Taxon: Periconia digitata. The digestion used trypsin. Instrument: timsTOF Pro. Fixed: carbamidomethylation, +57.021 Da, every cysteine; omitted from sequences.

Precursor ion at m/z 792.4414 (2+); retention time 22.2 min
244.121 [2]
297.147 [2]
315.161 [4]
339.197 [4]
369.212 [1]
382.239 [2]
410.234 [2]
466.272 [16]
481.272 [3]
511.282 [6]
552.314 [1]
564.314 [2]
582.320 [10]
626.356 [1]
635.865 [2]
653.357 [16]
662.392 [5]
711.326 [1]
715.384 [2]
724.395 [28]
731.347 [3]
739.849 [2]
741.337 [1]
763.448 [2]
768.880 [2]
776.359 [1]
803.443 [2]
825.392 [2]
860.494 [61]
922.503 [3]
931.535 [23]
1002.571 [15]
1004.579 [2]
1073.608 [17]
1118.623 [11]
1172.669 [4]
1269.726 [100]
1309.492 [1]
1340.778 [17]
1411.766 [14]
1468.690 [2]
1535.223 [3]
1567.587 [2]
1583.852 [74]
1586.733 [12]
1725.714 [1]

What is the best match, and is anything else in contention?
TAAAPVAAAPTPVPPPR (99%)

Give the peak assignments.
ion	m/z
b4+	315.161
y4+	466.272
b6+	511.282
b7-H2O+	564.314
b7+	582.320
y13-H2O++	626.356
b8+	653.357
y6+	662.392
b9+	724.395
y7+	763.448
b10-H2O+	803.443
y8+	860.494
b11+	922.503
y9+	931.535
y10+	1002.571
y11+	1073.608
b13+	1118.623
y12+	1172.669
y13+	1269.726
y14+	1340.778

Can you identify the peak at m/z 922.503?
Assignment for m/z 922.503: b11+, i.e. the first 11 residues (TAAAPVAAAPT), charge 1+.

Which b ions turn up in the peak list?
b4, b6, b7, b8, b9, b11 and b13.

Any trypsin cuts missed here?
Missed cleavages: none.